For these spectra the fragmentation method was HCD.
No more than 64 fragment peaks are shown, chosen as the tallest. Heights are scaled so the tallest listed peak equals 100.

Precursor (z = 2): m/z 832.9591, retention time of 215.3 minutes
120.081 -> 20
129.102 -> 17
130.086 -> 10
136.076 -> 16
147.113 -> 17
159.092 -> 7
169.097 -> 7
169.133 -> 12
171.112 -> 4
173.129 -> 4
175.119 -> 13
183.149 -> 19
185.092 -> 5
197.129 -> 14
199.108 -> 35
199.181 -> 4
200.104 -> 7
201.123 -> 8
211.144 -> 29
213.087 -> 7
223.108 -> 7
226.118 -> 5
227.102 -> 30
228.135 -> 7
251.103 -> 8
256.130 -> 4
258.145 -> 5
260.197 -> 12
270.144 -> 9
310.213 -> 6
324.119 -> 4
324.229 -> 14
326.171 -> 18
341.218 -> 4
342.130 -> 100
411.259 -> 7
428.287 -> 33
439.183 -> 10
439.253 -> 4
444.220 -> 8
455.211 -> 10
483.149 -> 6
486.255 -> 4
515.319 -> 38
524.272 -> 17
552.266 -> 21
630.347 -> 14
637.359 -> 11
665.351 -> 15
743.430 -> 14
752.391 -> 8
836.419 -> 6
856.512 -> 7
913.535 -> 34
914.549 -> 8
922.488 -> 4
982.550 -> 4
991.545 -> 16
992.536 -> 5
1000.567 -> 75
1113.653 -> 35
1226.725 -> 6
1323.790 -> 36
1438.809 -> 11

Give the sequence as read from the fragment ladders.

Charge 2+ and m/z 832.9591 put the neutral mass of the precursor at 1663.904 Da.

y series, C-terminal residue first, counted from water plus a proton (19.018):
y1 147.113: +128.095 = K
y2 260.197: +113.084 = L/I
y4 428.287: +168.090 = a gap that may be A + P (this step gives no order)
y5 515.319: +87.032 = S
y6 630.347: +115.028 = D
y7 743.430: +113.083 = L/I
y8 856.512: +113.082 = L/I
y9 913.535: +57.023 = G
y10 1000.567: +87.032 = S
y11 1113.653: +113.086 = L/I
y12 1226.725: +113.072 = L/I
y13 1323.790: +97.065 = P
y14 1438.809: +115.019 = D
Spacing between the final y ion and MH+: 226.10 = a gap that may be E + P (this step gives no order)

For the b series, read from the N-terminus and start from a proton (1.007):
b2 227.102: +226.095 = a gap that may be E + P (this step gives no order)
b3 342.130: +115.028 = D
b4 439.183: +97.053 = P
b5 552.266: +113.083 = L/I
b6 665.351: +113.085 = L/I
b? 922.488: +257.137 = a gap that may be E + K, or R + T (this step gives no order)

Reading, N- to C-terminus: [226.095]DPLLSGLLDS[168.090]LK (unresolved stretches are given as masses). L = Leu or Ile.

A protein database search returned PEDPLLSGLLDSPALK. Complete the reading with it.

PE weighs 226.095, for the gap of 226.095.
PA weighs 168.090, for the gap of 168.090.
The peptide's calculated mass is 1663.903 Da.

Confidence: high, 99%
Peak annotations: 147.113 y1, 260.197 y2, 428.287 y4, 515.319 y5, 630.347 y6, 743.430 y7, 856.512 y8, 913.535 y9, 1000.567 y10, 1113.653 y11, 1226.725 y12, 1323.790 y13, 1438.809 y14, 227.102 b2, 342.130 b3, 439.183 b4, 552.266 b5, 665.351 b6, 922.488 b9, 129.102 y1-H2O, 130.086 y1-NH3, 411.259 y4-NH3, 982.550 y10-H2O, 324.119 b3-H2O, 199.108 a2, 524.272 a5, 637.359 a6, 169.097 internal-PA, 171.112 internal-GL, 173.129 internal-LS-CO, 183.149 internal-PL-CO, 185.092 internal-SP, 201.123 internal-LS, 211.144 internal-PL, 213.087 internal-DP, 256.130 internal-SPA, 258.145 internal-LSG, 324.229 internal-PLL, 326.171 internal-DPL, 439.253 internal-DPLL, 455.211 internal-EDPL